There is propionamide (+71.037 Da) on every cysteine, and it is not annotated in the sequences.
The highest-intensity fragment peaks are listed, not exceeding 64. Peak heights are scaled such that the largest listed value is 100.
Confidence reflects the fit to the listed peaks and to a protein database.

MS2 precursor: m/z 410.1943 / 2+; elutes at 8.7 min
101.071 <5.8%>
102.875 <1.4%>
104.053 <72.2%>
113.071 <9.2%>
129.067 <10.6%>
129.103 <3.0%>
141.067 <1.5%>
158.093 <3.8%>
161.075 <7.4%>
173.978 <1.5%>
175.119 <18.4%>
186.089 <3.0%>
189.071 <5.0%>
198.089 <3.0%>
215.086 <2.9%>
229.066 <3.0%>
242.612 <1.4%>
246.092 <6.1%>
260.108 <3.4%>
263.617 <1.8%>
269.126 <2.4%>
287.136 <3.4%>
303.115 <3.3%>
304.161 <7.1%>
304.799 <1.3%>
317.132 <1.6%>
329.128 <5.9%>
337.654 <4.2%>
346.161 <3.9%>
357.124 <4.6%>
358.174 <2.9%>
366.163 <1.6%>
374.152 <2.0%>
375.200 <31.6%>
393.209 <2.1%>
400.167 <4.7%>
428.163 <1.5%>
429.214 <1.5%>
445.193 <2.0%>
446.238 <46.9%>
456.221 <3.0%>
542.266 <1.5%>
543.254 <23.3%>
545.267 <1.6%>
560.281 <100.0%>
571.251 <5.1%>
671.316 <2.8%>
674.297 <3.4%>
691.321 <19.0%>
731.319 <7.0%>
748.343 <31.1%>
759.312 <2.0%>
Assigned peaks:
175.119 y1 +R
304.161 y2 +E
375.200 y3 +A
446.238 y4 +A
560.281 y5 +N
691.321 y6 +M
346.161 y6^2
748.343 y7 +G
129.067 b2 +AG
260.108 b3 +M
374.152 b4 +N
445.193 b5 +A
158.093 y1-17
287.136 y2-17
358.174 y3-17
429.214 y4-17
542.266 y5-18
543.254 y5-17
674.297 y6-17
337.654 y6-17^2
731.319 y7-17
366.163 y7-17^2
357.124 b4-17
428.163 b5-17
101.071 a2
161.075 int(GM-28)
186.089 int(NA)
189.071 int(GM)
246.092 int(MN)
303.115 int(GMN)
317.132 int(MNA)
104.053 imm(M)
Putative IDs: {"AGMNAAER": 0.99}
Elemental formula: C31H54N12O12S
Share of listed intensity explained: 88%
Bond coverage: 7 of 7
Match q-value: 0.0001
Neutral mass: 818.374 Da
Stretches of unproven order: none

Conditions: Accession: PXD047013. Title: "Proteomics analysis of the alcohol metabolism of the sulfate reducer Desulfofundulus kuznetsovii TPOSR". The sample derives from Desulfofundulus sp. TPOSR. Sample details: strain: TPOSR (DSM 110707); genome: GCF_011393055.1; material: cells; treatment: lactate (20 mM) as electron donor; time: mid-exponential phase. The sample was digested using trypsin. Mass spectrometer Orbitrap Exploris 480, fragmentation HCD.